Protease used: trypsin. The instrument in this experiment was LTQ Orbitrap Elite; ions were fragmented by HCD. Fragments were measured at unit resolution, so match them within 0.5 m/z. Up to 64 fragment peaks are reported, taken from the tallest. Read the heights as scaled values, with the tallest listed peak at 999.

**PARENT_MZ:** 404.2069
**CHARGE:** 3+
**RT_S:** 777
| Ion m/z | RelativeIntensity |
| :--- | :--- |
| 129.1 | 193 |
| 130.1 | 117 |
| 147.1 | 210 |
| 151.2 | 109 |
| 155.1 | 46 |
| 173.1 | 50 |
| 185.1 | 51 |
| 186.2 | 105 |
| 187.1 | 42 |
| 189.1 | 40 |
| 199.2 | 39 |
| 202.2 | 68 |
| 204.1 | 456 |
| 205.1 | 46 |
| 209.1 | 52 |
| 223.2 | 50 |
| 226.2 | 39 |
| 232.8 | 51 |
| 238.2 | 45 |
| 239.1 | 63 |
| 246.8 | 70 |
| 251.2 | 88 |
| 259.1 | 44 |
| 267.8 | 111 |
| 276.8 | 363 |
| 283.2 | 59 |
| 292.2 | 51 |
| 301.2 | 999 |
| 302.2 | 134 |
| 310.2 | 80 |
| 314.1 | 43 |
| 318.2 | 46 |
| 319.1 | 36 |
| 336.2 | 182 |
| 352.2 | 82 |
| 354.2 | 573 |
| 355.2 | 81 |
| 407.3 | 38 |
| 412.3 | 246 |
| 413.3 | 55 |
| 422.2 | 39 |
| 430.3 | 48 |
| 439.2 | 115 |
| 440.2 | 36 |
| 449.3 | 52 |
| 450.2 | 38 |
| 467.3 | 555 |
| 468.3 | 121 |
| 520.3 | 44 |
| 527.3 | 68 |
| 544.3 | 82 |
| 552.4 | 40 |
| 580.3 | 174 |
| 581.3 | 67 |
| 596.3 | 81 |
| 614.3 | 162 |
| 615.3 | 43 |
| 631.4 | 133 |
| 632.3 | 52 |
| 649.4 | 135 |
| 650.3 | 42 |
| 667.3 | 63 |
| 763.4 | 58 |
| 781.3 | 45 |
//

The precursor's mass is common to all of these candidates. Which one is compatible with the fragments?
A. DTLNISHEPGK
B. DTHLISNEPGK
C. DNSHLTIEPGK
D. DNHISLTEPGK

Pick B, DTHLISNEPGK. b and y ion matches: 6 for A, 12 for B, 6 for C and 7 for D.

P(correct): 99%
Peak annotations: 129.1 -> y1-H2O, 147.1 -> y1, 151.2 -> y3^2, 186.2 -> y2-H2O, 189.1 -> a2, 204.1 -> y2, 283.2 -> y3-H2O, 301.2 -> y3, 336.2 -> b3-H2O, 354.2 -> b3, 355.2 -> b3 M+1, 412.3 -> y4-H2O, 430.3 -> y4, 439.2 -> a4, 449.3 -> b4-H2O, 467.3 -> b4, 468.3 -> b4 M+1, 544.3 -> y5, 580.3 -> b5, 581.3 -> b5 M+1, 614.3 -> y6-NH3, 615.3 -> y6-NH3 M+1, 631.4 -> y6, 632.3 -> y6 M+1, 649.4 -> b6-H2O, 650.3 -> b6-H2O M+1, 667.3 -> b6, 763.4 -> b7-H2O, 781.3 -> b7